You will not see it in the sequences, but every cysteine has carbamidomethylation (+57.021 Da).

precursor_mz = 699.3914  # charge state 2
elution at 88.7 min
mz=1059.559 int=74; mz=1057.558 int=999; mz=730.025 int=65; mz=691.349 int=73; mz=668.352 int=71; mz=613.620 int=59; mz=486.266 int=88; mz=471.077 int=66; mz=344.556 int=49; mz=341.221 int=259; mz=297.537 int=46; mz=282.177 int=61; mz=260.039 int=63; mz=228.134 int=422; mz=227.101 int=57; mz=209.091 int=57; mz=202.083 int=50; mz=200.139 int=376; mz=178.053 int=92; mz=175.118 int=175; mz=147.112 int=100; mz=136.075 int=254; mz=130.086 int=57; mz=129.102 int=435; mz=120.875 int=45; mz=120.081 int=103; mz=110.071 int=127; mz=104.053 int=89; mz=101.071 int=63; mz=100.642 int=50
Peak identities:
| m/z | ion |
|---|---|
| 175.118 | y1 +R |
| 1057.558 | y9 |
| 228.134 | b2 +NL |
| 341.221 | b3 +I |
| 200.139 | a2 |
| 101.071 | immonium Q |
Ranking: {"NLIPTVIEQTNR": "90%"}
Mods: none
Formula: C60H104N18O20
Calculated monoisotopic mass: 1396.7674 Da
Intensity explained: 51%
Cleavages seen: 3 of 11
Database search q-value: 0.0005
Protein match: ATP-dependent Clp protease proteolytic subunit (clpP, A0ABM5M1A6)
Location: 2-13
Taxon: Bacillus atrophaeus
Residues whose order the peaks leave open: N1-L2, P4-N11

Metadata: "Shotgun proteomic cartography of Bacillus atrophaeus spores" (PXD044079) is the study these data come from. The biological material was derived from Bacillus atrophaeus ATCC 9372. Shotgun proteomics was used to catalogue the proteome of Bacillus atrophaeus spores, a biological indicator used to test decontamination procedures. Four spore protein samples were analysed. Cleavage enzyme: trypsin. MS instrument: Q Exactive HF.